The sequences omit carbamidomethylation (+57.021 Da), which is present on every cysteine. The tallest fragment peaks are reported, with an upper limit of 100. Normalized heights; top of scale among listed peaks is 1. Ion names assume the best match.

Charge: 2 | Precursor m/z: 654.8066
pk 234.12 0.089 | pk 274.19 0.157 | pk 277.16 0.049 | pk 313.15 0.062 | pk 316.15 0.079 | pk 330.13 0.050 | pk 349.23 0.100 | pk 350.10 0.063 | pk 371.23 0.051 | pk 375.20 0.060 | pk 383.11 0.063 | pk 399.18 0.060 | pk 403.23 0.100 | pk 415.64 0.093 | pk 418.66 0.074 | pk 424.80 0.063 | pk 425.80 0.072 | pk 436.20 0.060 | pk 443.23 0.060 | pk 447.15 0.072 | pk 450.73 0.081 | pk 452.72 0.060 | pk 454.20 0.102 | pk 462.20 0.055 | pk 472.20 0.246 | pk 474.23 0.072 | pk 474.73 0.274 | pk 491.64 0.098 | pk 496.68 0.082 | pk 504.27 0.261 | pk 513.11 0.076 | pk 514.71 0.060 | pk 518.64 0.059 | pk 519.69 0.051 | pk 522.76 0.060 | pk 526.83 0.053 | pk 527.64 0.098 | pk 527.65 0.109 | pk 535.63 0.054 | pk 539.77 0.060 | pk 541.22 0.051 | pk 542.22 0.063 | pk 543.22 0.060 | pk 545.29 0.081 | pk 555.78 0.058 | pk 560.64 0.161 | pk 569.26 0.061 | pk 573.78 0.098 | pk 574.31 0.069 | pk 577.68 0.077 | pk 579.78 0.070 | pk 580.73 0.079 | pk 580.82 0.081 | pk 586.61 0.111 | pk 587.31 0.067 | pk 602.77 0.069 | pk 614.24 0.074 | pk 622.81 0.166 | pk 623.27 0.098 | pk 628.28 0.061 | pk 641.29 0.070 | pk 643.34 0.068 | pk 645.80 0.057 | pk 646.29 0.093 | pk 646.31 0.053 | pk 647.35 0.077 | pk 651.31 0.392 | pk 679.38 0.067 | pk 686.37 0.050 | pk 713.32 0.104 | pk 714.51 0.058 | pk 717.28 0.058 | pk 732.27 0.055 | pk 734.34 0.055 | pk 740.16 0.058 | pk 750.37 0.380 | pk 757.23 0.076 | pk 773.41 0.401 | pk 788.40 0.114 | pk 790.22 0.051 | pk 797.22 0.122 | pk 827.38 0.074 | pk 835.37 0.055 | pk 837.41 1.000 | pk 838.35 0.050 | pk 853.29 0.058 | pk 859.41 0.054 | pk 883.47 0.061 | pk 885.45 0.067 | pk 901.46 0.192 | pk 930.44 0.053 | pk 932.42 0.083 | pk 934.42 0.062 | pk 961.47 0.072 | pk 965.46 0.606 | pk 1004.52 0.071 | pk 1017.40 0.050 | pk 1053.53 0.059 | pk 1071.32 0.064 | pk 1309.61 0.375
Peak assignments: 274.19 is y2 | 316.15 is a3 | 403.23 is y3 | 454.20 is b4-H2O | 462.20 is QSVM[Oxidation] internal | 472.20 is b4 | 474.23 is y8-H2O 2+ | 474.73 is y8-NH3 2+ | 504.27 is y4 | 539.77 is y9 2+ | 541.22 is b5-H2O | 587.31 is y5-CH4SO | 622.81 is prec-CH4SO 2+ | 645.80 is prec-H2O 2+ | 646.29 is prec-NH3 2+ | 651.31 is y5 | 750.37 is y6 | 773.41 is y7-CH4SO | 837.41 is y7 | 965.46 is y8 | 1017.40 is b9-H2O
Peptide call: DDIQSVM[Oxidation]TEVR
Match confidence: 99%
Alternative assignments: n/a
Elemental formula: C52H89N15O22S; Calculated monoisotopic mass: 1307.6027 Da; Mass error: -3.1 ppm; Intensity explained: 44%; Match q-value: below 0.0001; From protein: Coatomer subunit beta (COPB1, A0JN39); Location: 470-480; Species: Bos taurus

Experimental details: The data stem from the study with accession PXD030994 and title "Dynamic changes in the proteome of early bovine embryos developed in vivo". Species sampled: Bos taurus. Sample details: strain: Holstein (donor dams); material: pooled embryos; setting: developed in vivo; time: 8-12 cell stage. The protease used was trypsin. Measurements were performed with timsTOF Pro as the instrument.